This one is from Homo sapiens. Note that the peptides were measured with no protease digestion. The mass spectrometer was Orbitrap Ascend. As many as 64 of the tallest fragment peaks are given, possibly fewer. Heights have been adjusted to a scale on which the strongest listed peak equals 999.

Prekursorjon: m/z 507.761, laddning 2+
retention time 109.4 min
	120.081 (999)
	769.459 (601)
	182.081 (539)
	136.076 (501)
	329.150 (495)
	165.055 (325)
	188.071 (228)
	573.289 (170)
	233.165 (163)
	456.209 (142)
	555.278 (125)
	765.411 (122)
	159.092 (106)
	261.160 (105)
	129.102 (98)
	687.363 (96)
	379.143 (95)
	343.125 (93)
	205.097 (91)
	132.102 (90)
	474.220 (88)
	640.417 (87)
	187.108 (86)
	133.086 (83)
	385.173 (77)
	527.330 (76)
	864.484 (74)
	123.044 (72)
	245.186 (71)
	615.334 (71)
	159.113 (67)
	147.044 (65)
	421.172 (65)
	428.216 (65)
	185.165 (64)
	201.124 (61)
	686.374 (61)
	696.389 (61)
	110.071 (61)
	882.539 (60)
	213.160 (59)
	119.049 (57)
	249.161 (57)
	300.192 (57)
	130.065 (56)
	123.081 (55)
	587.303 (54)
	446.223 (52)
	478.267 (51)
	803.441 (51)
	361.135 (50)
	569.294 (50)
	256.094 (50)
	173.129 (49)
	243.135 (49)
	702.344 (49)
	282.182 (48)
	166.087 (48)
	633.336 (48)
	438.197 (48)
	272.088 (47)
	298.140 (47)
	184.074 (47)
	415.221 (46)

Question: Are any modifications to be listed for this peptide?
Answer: No, none to report.

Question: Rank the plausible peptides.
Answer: LVSDSALYF
Match probability: 0.99
Other possibilities: none found

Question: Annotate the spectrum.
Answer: 166.09 -> y1, 329.15 -> y2, 213.16 -> b2, 300.19 -> b3, 415.22 -> b4, 573.29 -> b6, 686.37 -> b7, 282.18 -> b3-H2O, 555.28 -> b6-H2O, 185.17 -> a2, 361.14 -> SDSA internal, 120.08 -> immonium F, 136.08 -> immonium Y

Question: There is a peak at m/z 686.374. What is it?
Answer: m/z 686.374 represents b7, namely the first 7 residues (LVSDSAL), charge 1+.

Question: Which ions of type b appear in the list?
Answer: b2, b3, b4, b6 and b7.